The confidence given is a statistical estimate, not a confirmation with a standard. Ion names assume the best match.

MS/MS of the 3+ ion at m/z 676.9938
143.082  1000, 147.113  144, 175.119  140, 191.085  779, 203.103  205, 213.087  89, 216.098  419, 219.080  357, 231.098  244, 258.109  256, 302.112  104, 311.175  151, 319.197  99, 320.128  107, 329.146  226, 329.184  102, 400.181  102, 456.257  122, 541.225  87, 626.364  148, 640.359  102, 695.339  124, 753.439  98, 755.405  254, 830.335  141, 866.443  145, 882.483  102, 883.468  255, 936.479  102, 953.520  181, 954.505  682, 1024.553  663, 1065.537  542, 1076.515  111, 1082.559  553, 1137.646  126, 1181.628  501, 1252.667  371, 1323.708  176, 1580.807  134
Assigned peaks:
  147.113 y1 +K
  319.197 y3 +AT
  456.257 y4 +H
  626.364 y6 +LG
  755.405 y7 +E
  883.468 y8 +Q
  954.505 y9 +A
  1082.559 y10 +Q
  1181.628 y11 +V
  1252.667 y12 +A
  1323.708 y13 +A
  1580.807 y16 +ADA
  219.080 b2 +SM
  320.128 b3 +T
  866.443 y8-NH3
  1065.537 y10-NH3
  830.335 b9-H2O
  191.085 a2
  143.082 AA internal
  203.103 TE-CO internal
  213.087 TE-H2O internal
  231.098 TE internal
  258.109 QE internal
  329.146 AQE internal
Proposed sequence: SMTEADAAAVQAQELGHATK
Match probability: 0.99
Mods: none; Formula: C83H137N25O32S; Calculated monoisotopic mass: 2027.9582 Da; Intensity explained: 73%; Source protein: catalase (katA1, A0ABY3YXX9); Species: Streptomyces rimosus; Observed mass: 2027.960 Da

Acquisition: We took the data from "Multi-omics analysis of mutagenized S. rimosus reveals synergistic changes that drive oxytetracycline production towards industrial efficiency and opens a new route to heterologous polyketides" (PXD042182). Taxonomy: Streptomyces rimosus subsp. rimosus. The sample: material: cells. Digestion enzyme: trypsin. The data come from Q Exactive HF. Charge deconvolution was applied to those fragments whose charge was readable.